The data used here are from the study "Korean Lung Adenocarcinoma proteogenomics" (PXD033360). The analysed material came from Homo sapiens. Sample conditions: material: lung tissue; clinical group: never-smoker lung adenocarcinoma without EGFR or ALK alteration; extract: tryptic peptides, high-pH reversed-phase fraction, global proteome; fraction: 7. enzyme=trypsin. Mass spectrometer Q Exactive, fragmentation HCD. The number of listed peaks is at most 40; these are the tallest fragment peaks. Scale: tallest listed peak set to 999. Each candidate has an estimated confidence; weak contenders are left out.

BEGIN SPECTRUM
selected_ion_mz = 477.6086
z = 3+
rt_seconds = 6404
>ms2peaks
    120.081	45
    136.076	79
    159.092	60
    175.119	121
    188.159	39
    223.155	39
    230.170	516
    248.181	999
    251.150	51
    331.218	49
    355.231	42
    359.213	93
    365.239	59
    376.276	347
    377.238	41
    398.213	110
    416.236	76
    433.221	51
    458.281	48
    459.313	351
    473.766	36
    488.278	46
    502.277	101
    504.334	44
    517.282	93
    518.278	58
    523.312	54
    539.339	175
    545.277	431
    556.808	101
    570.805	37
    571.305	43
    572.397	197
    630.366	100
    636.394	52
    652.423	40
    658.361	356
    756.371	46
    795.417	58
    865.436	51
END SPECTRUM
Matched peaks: 376.276 is y1 +K(tmt), 523.312 is y2 +M(ox), 636.394 is y3 +L, 359.213 is b1 +(tmt)-E, 416.236 is b2 +G, 545.277 is b3 +E, 658.361 is b4 +I, 795.417 is b5 +H, 398.213 is b5++, 459.313 is y2-CH4SO, 572.397 is y3-CH4SO, 331.218 is a1, 517.282 is a3, 630.366 is a4, 230.170 is intact tag
Possible identities:
#1 (tmt)-EGEIHLM(ox)K(tmt) (99%)
Mods: a TMT 6/10/11-plex tag on the N-terminus, oxidation on M7 and a TMT 6/10/11-plex tag on K8
Formula: C57[13C]8H109N13[15N]2O18S
Precursor error: +2.4 ppm
Matched intensity: 54%
Protein match: Nesprin-2 (SYNE2, Q8WXH0)
Observed mass: 1429.804 Da